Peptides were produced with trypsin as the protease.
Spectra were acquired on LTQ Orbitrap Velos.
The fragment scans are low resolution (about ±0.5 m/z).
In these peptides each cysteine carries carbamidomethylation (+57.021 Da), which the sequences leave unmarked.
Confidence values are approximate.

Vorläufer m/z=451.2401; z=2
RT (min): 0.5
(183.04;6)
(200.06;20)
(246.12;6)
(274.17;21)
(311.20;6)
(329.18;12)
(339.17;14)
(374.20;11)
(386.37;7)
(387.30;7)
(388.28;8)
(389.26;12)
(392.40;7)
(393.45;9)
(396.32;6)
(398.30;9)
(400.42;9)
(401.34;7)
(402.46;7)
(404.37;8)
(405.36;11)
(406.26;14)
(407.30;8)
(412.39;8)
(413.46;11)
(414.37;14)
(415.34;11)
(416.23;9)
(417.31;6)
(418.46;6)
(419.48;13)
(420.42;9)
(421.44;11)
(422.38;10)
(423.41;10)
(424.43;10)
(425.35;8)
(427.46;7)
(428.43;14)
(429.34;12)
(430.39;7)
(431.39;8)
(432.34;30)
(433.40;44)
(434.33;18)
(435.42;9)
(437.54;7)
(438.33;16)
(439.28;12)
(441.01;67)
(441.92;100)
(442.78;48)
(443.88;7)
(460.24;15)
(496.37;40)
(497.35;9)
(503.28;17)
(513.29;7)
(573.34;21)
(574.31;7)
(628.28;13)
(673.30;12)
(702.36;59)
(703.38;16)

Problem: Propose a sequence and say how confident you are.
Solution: AQELADVR
Estimated probability: 99%

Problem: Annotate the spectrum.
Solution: 183.04: b2-17, 200.06: b2, 274.17: y2, 311.20: b3-18, 329.18: b3, 389.26: y3, 441.92: precursor-18^2+, 460.24: y4, 513.29: b5, 573.34: y5, 574.31: y5 isotope, 628.28: b6, 702.36: y6, 703.38: y6 isotope

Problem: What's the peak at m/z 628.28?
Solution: m/z 628.28: b6, the first 6 residues (AQELAD), charge 1+.